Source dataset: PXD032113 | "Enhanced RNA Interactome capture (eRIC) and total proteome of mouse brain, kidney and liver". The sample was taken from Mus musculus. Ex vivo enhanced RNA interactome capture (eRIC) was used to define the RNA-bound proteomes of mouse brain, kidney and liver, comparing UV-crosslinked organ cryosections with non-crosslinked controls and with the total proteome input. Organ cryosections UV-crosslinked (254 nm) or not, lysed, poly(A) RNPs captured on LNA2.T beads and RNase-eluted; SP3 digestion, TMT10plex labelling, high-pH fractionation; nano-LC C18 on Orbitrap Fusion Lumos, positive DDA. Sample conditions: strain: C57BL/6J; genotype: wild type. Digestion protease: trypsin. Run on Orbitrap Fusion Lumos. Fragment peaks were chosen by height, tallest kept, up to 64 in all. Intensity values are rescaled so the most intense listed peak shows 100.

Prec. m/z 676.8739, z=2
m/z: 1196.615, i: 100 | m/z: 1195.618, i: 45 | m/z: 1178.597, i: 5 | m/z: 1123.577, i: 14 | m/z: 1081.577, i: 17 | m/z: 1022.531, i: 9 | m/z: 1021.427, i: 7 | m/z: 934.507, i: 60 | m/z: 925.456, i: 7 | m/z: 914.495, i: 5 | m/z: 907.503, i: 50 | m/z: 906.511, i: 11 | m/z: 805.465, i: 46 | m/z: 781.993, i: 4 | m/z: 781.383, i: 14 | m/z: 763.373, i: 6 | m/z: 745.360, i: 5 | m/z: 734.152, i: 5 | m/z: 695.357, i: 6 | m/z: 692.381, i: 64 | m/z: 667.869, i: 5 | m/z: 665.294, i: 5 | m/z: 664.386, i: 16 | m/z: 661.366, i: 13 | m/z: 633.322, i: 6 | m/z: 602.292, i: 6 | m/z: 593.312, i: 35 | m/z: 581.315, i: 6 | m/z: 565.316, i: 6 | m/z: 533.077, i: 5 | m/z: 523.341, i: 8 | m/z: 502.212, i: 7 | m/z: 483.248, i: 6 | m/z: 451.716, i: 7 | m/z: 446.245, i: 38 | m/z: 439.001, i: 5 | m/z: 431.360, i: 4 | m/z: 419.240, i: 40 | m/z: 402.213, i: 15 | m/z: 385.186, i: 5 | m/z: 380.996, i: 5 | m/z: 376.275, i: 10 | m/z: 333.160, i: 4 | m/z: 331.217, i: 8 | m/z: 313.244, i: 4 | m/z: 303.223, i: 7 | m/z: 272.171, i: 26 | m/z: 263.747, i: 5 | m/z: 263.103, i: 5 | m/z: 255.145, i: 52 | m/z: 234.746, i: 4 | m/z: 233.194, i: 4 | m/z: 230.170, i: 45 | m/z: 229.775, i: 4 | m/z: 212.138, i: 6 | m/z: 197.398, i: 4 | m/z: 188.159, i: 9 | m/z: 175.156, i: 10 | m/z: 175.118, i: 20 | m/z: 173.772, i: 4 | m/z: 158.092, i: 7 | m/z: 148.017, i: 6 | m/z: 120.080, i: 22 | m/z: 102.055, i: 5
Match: [TMT6plex]-TDFVLEFPR
Assignment confidence: 0.99
Also possible: nothing close
Modifications: a TMT 6/10/11-plex tag on the N-terminus
Chemical formula: C61[13C]4H98N13[15N]O17
Error: -0.5 ppm
Backbone bonds with an ion: 8 of 8
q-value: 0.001
Precursor neutral mass: 1351.733 Da
Order taken from the database: none
Assigned peaks:
ion	m/z
y1+	175.12
y2+	272.17
y3+	419.24
y5+	661.37
y7+	907.50
y8+	1022.53
b1+	331.22
b2+	446.25
b3+	593.31
b4+	692.38
b5+	805.47
b6+	934.51
b7+	1081.58
y1-NH3+	158.09
y2-NH3+	255.15
y3-NH3+	402.21
a1+	303.22
a3+	565.32
a4+	664.39
a6+	906.51
precursor-H2O++	667.87
int DF	263.10
immonium E	102.06
immonium F	120.08
tag ion	230.17